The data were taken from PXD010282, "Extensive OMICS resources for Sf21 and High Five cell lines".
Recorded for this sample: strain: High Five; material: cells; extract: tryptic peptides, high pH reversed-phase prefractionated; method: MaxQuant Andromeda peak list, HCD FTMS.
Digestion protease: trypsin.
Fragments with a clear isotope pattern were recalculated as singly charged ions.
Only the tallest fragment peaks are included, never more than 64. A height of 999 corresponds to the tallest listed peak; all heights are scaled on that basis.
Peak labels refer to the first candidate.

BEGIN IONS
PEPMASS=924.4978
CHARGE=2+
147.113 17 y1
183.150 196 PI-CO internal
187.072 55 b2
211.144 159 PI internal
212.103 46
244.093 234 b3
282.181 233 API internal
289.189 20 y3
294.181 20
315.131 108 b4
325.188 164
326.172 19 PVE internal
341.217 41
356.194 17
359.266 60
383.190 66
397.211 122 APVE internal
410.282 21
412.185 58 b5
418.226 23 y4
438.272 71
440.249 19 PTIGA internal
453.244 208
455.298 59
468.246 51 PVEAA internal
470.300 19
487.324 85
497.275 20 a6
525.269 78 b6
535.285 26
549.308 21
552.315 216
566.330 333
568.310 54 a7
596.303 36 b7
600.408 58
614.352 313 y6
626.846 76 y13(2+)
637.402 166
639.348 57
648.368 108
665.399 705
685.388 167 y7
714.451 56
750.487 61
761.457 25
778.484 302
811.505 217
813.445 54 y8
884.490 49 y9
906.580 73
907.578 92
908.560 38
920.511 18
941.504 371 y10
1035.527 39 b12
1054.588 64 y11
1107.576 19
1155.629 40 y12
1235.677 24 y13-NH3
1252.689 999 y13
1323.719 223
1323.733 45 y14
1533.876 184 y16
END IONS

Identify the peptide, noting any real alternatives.
- DAGAPIAPTIGAQAPVEAAK - secure, 99%

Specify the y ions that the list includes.
y1, y3, y4, y6, y7, y8, y9, y10, y11, y12, y13, y14 and y16.

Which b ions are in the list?
b2, b3, b4, b5, b6, b7 and b12.

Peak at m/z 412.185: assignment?
mz=412.185; ion=b5; description=the first 5 residues (DAGAP), charge 1+